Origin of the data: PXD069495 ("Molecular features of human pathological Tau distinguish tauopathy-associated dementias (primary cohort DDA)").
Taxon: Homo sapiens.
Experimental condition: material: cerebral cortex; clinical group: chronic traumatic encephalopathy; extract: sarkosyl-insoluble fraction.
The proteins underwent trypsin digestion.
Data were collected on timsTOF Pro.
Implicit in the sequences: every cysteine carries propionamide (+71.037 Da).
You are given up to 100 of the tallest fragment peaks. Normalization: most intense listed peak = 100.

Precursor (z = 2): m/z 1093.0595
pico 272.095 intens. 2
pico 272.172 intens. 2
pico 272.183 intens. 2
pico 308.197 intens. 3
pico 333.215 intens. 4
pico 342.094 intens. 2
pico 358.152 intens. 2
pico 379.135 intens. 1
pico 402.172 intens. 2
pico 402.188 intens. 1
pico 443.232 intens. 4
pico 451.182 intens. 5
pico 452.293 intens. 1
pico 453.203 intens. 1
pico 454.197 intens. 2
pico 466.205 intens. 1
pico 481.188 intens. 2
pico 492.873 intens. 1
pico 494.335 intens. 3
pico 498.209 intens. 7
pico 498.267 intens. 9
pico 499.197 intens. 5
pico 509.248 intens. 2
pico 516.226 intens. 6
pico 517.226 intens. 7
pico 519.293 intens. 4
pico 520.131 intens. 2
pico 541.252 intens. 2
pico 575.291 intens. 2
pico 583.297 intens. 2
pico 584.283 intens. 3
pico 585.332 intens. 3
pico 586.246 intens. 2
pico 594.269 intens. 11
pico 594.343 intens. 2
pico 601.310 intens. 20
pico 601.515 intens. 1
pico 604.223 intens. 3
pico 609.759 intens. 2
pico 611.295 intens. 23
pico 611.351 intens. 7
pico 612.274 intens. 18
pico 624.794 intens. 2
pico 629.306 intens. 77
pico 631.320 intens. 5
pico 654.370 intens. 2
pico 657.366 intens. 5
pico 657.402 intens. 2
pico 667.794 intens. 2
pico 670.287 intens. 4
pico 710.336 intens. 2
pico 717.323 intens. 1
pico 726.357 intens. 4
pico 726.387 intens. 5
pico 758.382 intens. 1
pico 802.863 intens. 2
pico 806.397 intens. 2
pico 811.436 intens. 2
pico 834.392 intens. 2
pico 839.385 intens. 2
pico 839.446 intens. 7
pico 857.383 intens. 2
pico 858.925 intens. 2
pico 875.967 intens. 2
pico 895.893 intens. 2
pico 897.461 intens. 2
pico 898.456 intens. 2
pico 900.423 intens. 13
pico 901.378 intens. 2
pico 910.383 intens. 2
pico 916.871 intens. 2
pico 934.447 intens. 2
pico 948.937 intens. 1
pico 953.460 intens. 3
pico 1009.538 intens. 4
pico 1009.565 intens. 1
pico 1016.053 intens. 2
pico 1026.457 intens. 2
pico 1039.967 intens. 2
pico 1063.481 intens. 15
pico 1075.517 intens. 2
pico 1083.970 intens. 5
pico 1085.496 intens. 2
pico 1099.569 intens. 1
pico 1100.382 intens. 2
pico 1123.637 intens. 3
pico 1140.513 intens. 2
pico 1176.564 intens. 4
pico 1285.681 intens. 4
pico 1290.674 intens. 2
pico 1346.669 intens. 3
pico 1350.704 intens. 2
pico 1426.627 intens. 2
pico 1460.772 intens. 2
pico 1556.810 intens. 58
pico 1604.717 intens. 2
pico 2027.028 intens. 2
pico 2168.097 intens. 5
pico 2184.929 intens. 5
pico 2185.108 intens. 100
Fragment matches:
y2	272.17
internal GWN	358.15
b4	402.17
internal PIGLL	494.34
b5-H2O	498.21
y4	498.27
b5-NH3	499.20
b5	516.23
a6	601.31
b6-H2O	611.30
y5	611.35
b6-NH3	612.27
b6	629.31
b7	726.36
y6	726.39
b8	839.45
y7	900.42
b10	1009.54
y8	1063.48
y9	1176.56
b12	1285.68
y11	1346.67
y13	1556.81
y17	2027.03
parent	2185.11
Assignment: SAGWNIPIGLLYCDLPEPR 99%
Modifications: only the fixed ones
Elemental formula: C100H153N25O28S
Monoisotopic mass: 2184.1038 Da
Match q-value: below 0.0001
Taxon: Homo sapiens
Observed mass: 2184.104 Da
Residues whose order the peaks leave open: S1-A2, G3-W4, G9-L10, P16-E17, P18-R19